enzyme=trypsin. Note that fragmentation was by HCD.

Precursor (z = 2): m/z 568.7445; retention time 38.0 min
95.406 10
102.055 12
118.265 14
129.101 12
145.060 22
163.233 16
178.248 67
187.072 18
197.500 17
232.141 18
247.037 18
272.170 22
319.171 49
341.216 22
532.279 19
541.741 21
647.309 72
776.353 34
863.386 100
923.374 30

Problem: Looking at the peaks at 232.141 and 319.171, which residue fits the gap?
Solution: For a gap of 87.030, the match is serine (S), with residue mass 87.032.

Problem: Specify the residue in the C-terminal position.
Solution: R (arginine).

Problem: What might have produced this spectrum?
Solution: SGESEDNVSGR
Confidence: 99%
Also possible: none in contention

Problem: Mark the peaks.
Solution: imm. E at 102.055, b2 at 145.060, internal-GE at 187.072, y2 at 232.141, y3 at 319.171, y5 at 532.279, y6 at 647.309, y7 at 776.353, y8 at 863.386

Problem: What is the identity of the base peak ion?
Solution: mz=863.386; ion=y8; description=the last 8 residues (SEDNVSGR), charge 1+

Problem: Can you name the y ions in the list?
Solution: y2, y3, y5, y6, y7 and y8.